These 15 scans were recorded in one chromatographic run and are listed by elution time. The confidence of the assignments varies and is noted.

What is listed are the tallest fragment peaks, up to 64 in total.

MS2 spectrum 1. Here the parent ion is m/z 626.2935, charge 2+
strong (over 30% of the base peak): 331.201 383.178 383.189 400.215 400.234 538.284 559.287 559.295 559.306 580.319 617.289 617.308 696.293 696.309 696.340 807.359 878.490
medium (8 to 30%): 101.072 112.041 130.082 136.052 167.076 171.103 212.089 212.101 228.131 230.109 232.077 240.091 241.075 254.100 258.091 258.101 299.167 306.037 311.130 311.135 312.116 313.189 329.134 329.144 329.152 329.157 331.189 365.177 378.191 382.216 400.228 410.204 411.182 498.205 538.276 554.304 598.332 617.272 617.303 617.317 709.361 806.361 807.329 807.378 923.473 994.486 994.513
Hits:
- QEAVQPTS(ph)PSK | likely
- QEAVQPTSPS(ph)K | unlikely
The peaks do not settle the modification site.
Peak labels, taking the likeliest candidate:
- 331.20: y3
- 400.22: y4-H3PO4
- 696.29: y6
- 312.12: b3-NH3
- 329.14: b3
- 410.20: b4-H2O
- 411.18: b4-NH3
- 498.21: y4
- 617.27: precursor-H2O++
- 807.33: y7-NH3
- 101.07: a1
- 230.11: a2
- 311.14: b3-H2O
- 313.19: y3-H2O

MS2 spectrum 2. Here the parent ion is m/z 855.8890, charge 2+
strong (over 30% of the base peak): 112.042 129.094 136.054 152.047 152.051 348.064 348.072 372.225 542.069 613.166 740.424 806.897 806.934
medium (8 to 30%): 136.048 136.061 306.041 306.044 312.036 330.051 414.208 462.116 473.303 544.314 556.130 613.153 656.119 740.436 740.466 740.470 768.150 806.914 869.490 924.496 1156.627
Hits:
- S(ph)KGSDSEAEPVATGPAK | likely
- SKGS(ph)DSEAEPVATGPAK | unlikely
- SKGSDS(ph)EAEPVATGPAK | unlikely
The peaks do not settle the modification site.
Peak labels, taking the likeliest candidate:
- 372.23: y4
- 806.90: precursor-H3PO4++
- 544.31: y6
- 740.44: y8
- 869.49: y9

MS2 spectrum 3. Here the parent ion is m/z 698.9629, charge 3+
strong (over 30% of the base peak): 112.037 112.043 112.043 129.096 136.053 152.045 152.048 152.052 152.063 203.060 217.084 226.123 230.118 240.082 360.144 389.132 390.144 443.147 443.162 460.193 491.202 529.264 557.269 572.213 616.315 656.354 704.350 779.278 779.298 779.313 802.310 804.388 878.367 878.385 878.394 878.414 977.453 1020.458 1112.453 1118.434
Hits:
- DSADKDM(ox)VVSTQTEEKS(ph)E | possible
- DSADKDM(ox)VVSTQT(ph)EEKSE | unlikely
- DSADKDM(ox)VVST(ph)QTEEKSE | unlikely
- DSADKDM(ox)VVS(ph)TQTEEKSE | unlikely
The peaks do not settle the modification site.
Peak labels, taking the likeliest candidate:
- 878.37: b8
- 1020.46: y9-H3PO4
- 217.08: y2-H3PO4
- 389.13: b4
- 390.14: b7++
- 443.15: y3
- 779.28: b7
- 1118.43: y9

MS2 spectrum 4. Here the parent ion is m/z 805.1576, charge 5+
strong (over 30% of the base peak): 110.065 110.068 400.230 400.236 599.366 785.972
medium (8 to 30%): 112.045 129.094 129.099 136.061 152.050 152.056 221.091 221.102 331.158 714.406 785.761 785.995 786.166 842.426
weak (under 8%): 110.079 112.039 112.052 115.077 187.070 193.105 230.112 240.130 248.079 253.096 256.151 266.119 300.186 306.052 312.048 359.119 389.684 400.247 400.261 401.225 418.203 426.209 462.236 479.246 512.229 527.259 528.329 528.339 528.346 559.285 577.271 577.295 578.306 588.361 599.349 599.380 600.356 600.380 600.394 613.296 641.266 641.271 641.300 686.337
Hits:
- HM(ox)QEVHGVS(ph)IQHDSDDERDKEAPAAGEDGADAKPQR | possible
- HM(ox)QEVHGVSIQHDS(ph)DDERDKEAPAAGEDGADAKPQR | unlikely
The peaks do not settle the modification site.
Peak labels, taking the likeliest candidate:
- 400.23: y3
- 599.37: y5
- 714.41: y6
- 256.15: y4-NH3++
- 300.19: y5++
- 479.25: y9++
- 528.33: y4
- 641.27: b5

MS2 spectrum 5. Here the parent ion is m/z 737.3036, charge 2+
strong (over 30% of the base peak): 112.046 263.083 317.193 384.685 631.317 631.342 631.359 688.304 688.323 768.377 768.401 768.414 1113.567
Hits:
- DM(ox)YS(ph)IHGEQAAR | likely
- DM(ox)Y(ph)SIHGEQAAR | unlikely
The peaks do not settle the modification site.
Peak labels, taking the likeliest candidate:
- 688.30: precursor-H3PO4++
- 317.19: y3
- 384.69: y7++
- 631.32: y6
- 768.38: y7

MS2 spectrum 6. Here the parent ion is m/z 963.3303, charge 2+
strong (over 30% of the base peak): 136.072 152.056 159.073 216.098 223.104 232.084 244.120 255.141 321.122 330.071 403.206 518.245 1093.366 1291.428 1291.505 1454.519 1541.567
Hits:
- SAGASYES(ph)DDDDDDMPR | probable
Bond coverage: 4 of 16
Peak labels:
- 216.10: b3
- 255.14: y2-NH3
- 403.21: y3
- 518.25: y4
- 1093.37: y9
- 1291.43: y11-H3PO4
- 1454.52: y12-H3PO4

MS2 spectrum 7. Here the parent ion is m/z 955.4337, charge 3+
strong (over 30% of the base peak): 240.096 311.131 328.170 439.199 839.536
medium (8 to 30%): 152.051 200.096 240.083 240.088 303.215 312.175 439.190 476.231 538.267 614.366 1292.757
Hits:
- (pyro)-QQAQVTAAEDT(ph)AS(ph)EPEPEPKPVDRK | unlikely
- (pyro)-QQAQVT(ph)AAEDTAS(ph)EPEPEPKPVDRK | unlikely
- (pyro)-QQAQVT(ph)AAEDT(ph)ASEPEPEPKPVDRK | unlikely
The peaks do not settle the modification site.
Peak labels, taking the likeliest candidate:
- 240.10: b2
- 311.13: b3
- 303.22: y2
- 439.19: b4
- 538.27: b5
- 614.37: y5

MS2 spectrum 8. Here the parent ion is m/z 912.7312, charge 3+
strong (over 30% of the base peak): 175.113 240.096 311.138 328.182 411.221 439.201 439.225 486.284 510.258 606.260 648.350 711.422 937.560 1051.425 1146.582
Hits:
- (pyro)-QQAQVTAAEDT(ph)AS(ph)EPEPEPKPVDR | unlikely
- (pyro)-QQAQVT(ph)AAEDTAS(ph)EPEPEPKPVDR | unlikely
- (pyro)-QQAQVT(ph)AAEDT(ph)ASEPEPEPKPVDR | unlikely
The peaks do not settle the modification site.
Peak labels, taking the likeliest candidate:
- 311.14: b3
- 439.20: b4
- 240.10: b2
- 711.42: y6
- 1146.58: y10-NH3

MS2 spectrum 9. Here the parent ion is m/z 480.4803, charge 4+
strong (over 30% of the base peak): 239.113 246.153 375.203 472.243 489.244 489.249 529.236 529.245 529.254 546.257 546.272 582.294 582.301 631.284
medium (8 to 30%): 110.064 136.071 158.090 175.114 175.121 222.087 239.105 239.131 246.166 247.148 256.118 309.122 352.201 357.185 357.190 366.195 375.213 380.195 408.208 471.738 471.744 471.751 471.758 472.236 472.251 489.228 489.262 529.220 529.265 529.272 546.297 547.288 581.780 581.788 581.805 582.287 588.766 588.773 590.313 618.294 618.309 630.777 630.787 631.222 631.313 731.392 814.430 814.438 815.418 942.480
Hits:
- THIEHIT(ph)QYGIGNEAR | probable
Bond coverage: 10 of 15
Peak labels:
- 546.26: y5
- 246.15: y2
- 489.24: y4
- 375.20: y3
- 529.24: y5-NH3
- 239.11: b2
- 471.74: b8-H3PO4++
- 630.78: b10++
- 175.12: y1
- 357.19: y3-H2O
- 581.79: b10-H3PO4++
- 731.39: b6
- 618.29: b5
- 814.43: b7-H3PO4
- 942.48: b8-H3PO4
- 158.09: y1-NH3
- 352.20: b3
- 366.20: b6++
- 380.20: HIE internal

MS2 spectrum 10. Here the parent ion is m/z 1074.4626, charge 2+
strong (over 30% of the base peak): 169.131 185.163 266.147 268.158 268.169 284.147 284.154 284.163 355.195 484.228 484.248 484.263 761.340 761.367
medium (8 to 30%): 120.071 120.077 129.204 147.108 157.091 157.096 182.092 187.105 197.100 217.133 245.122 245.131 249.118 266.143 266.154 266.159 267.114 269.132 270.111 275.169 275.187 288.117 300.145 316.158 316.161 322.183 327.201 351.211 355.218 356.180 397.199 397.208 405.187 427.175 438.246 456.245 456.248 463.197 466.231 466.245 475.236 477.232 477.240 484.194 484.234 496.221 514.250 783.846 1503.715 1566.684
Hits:
- SPVAEPFAM(ox)DVESQS(ph)SDGAK | possible
- SPVAEPFAM(ox)DVES(ph)QSSDGAK | unlikely
- SPVAEPFAM(ox)DVESQSS(ph)DGAK | unlikely
The peaks do not settle the modification site.
Peak labels, taking the likeliest candidate:
- 284.16: b3
- 355.20: b4
- 266.15: b3-H2O
- 761.34: y8-H3PO4
- 397.21: PVAE internal
- 466.23: b5-H2O
- 484.23: b5
- 783.85: y15-H3PO4++
- 1566.68: y15-H3PO4
- 120.08: F immonium
- 157.10: a2
- 275.17: y3
- 327.20: a4
- 456.25: a5
- 463.20: PFAM(ox) internal
- 477.23: y5

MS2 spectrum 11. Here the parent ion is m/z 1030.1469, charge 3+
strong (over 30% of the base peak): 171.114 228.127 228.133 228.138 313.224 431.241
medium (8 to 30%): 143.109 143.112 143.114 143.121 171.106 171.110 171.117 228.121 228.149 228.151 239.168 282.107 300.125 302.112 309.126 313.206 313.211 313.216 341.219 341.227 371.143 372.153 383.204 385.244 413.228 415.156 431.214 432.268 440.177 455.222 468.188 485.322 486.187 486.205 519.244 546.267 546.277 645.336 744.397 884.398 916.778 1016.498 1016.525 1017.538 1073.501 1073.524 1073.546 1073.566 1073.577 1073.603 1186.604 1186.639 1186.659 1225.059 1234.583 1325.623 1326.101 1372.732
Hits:
- AVGLPSDADMGNS(ph)EVGHNALGSGQVVDQGAR | possible
- AVGLPS(ph)DADMGNSEVGHNALGSGQVVDQGAR | unlikely
The peaks do not settle the modification site.
Peak labels, taking the likeliest candidate:
- 228.13: b3
- 313.22: a4
- 171.11: b2
- 431.24: y4
- 341.22: b4
- 1186.60: y12
- 1325.62: y27-H3PO4++
- 143.12: a2
- 372.15: DQGA internal
- 413.23: y4-H2O
- 486.19: PSDAD internal
- 546.27: y5
- 645.34: y6
- 744.40: y7
- 1016.53: y10
- 1073.52: y11

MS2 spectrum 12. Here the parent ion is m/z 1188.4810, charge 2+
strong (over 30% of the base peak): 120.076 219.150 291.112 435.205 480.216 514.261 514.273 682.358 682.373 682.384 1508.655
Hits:
- GMFVY(ph)GDPGDSDDEEPAPGAGGR | possible
- GMFVYGDPGDS(ph)DDEEPAPGAGGR | unlikely
The peaks do not settle the modification site.
Peak labels, taking the likeliest candidate:
- 514.27: y6
- 682.36: y8
- 435.21: b4

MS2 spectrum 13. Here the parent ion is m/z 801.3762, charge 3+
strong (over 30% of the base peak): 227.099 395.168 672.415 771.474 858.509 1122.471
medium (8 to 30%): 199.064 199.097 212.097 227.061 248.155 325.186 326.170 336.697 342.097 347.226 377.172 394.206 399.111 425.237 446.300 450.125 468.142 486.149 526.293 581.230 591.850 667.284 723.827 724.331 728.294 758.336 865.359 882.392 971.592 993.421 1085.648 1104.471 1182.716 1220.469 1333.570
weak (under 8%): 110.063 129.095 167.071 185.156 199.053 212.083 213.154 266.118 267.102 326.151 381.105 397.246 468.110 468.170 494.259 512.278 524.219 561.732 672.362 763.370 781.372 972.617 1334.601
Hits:
- (ac)-S(ph)DDGSIEHQEPNLSVPEVVTK | probable
- (ac)-SDDGS(ph)IEHQEPNLSVPEVVTK | unlikely
The peaks do not settle the modification site.
Bond coverage: 8 of 20
Peak labels, taking the likeliest candidate:
- 672.42: y6
- 858.51: y8
- 1122.47: b10-H3PO4
- 771.47: y7
- 342.10: b3-H3PO4
- 971.59: y9
- 399.11: b4-H3PO4
- 1333.57: b12-H3PO4
- 591.85: y11++
- 446.30: y4
- 724.33: b13-H3PO4++ isotope
- 526.29: PEVVT internal
- 336.70: y6++
- 865.36: b8-H3PO4
- 486.15: b5-H3PO4
- 723.83: b13-H3PO4++
- 667.28: b12-H3PO4++
- 1085.65: y10
- 993.42: b9-H3PO4
- 347.23: y3
- 728.29: b7-H3PO4
- 524.22: EHQE internal
- 561.73: b10-H3PO4++

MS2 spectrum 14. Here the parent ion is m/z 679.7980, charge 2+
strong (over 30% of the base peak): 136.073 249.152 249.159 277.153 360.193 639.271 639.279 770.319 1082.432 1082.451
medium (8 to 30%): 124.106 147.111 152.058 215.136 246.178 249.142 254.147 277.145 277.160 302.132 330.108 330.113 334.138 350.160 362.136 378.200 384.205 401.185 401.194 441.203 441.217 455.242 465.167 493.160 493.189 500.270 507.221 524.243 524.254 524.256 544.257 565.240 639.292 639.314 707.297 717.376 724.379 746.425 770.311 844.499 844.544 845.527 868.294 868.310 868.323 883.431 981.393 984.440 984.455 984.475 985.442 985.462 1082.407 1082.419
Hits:
- LYTLMDT(ph)YMK | confident
Bond coverage: 5 of 9
Peak labels:
- 136.07: Y immonium
- 249.16: a2
- 277.15: b2
- 360.19: b3-H2O
- 639.28: y5-H3PO4
- 770.32: y6-H3PO4
- 1082.43: y8
- 147.11: y1
- 868.29: y6
- 981.39: y7
- 984.46: y8-H3PO4
- 985.46: y8-H3PO4 isotope
- 378.20: b3
- 441.22: y3
- 524.25: y4-H3PO4

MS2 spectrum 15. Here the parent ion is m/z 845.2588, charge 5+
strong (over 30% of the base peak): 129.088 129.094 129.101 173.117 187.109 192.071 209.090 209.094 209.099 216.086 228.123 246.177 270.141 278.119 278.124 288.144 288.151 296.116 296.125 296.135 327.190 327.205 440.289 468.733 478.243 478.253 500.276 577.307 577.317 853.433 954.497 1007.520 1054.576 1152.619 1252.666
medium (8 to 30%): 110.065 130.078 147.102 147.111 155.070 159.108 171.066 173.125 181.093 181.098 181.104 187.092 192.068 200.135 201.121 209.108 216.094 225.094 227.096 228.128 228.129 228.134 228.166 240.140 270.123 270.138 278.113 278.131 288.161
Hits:
- AHSVT(ph)VSGNTVVINIKPGSEKPEASGLRPTDIVSQLDVVK | unlikely
- AHSVTVS(ph)GNTVVINIKPGSEKPEASGLRPTDIVSQLDVVK | unlikely
- AHSVTVSGNT(ph)VVINIKPGSEKPEASGLRPTDIVSQLDVVK | unlikely
- AHS(ph)VTVSGNTVVINIKPGSEKPEASGLRPTDIVSQLDVVK | unlikely
The peaks do not settle the modification site.
Peak labels, taking the likeliest candidate:
- 209.10: b2
- 478.24: b5-H3PO4
- 296.14: b3
- 129.10: y1-H2O
- 246.18: y2
- 278.12: b3-H2O
- 327.21: VIN internal
- 440.29: VINI internal
- 468.73: b10-H3PO4++
- 577.31: b6-H3PO4
- 1252.67: y24-H2O++
- 147.11: y1

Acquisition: The material is from Chlamydomonas reinhardtii. Phosphoproteomics of Chlamydomonas reinhardtii wild type and phototropin mutant cells to find kinases in the phototropin signaling pathway. Cells were dark acclimated and then exposed to blue light. Cell lysis, methanol-chloroform precipitation, trypsin digestion, C18 cleanup, Fe-IMAC phosphopeptide enrichment, nanoUPLC C18 separation, TripleTOF 5600, label-free. Protease for the digest: trypsin. Instrument = TripleTOF 5600.